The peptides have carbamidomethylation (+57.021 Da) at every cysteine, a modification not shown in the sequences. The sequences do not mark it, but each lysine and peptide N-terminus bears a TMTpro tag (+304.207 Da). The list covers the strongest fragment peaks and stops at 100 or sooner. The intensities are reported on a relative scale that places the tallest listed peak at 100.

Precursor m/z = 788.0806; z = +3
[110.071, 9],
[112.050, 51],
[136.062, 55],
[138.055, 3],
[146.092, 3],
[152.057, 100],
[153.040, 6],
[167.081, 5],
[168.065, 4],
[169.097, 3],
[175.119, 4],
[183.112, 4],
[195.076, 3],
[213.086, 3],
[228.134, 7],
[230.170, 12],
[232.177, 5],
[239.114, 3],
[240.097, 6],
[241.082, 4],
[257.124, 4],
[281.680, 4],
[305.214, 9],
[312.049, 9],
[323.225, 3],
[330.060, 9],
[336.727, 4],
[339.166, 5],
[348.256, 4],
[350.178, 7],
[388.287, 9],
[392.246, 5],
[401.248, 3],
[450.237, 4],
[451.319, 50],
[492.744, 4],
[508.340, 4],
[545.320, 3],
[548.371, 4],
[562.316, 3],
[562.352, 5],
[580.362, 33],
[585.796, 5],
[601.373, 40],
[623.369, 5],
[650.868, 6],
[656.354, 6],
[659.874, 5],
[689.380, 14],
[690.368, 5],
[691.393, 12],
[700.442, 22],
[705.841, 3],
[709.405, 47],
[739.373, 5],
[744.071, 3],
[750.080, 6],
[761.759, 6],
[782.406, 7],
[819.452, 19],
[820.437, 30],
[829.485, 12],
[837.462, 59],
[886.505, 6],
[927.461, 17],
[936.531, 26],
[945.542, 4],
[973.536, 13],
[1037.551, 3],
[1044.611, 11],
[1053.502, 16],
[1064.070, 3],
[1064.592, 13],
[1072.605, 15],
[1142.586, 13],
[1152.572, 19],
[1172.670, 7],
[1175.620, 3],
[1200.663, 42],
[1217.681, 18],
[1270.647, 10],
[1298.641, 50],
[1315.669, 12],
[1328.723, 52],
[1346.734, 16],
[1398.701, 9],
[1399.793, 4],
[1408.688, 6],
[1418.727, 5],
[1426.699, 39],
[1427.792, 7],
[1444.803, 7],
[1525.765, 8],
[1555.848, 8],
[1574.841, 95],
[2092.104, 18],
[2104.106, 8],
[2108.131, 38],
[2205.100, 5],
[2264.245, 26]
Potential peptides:
1) RGT[+79.9663]VEGSVQQVQEEK, 99%
PTMs: phosphorylation on T3; Formula: C84[13C]14H167N24[15N]4O36P; Share of listed intensity explained: 51%; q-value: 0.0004; From protein: PHD finger protein 24 (Phf24, A0A8I6GMB9); Residues: 45-59; Organism: Rattus norvegicus; Observed mass: 2361.220 Da
Matched peaks: 837.462 y4, 1328.723 b10-H3PO4, 1298.641 b9, 451.319 y1, 709.405 y3, 1200.663 b9-H3PO4, 601.373 b3-H3PO4, 1426.699 b10, 580.362 y2, 820.437 y4-NH3, 936.531 y5, 700.442 b4-H3PO4, 1152.572 b8-H2O, 819.452 y4-H2O, 927.461 b5, 1053.502 b7-H2O, 1072.605 b8-H3PO4, 1064.592 y6, 973.536 b7-H3PO4, 829.485 b5-H3PO4, 691.393 y3-H2O, 1270.647 a9, 305.214 whole tag, 1398.701 a10, 1525.765 b11, 1555.848 b12-H3PO4, 1427.792 b11-H3PO4, 228.134 int VQ, 350.178 b3(2+), 782.406 prec-NH3(3+), 1408.688 b10-H2O, 886.505 b6-H3PO4, 585.796 b8(2+), 562.352 y2-H2O, 492.744 b6(2+), 257.124 int QQ, 281.680 y2-H2O(2+), 1175.620 y7-NH3

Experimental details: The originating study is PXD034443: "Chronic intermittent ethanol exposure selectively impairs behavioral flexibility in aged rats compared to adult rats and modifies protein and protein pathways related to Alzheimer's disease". Sample: Rattus norvegicus. Sample details: material: hippocampus; time: young adult (8 weeks old at start); extract: phosphopeptide enrichment; tmt mix: ethanol gavage and water gavage rats; fraction: 10. Enzymatic digestion was performed using trypsin. Data were collected on Q Exactive HF.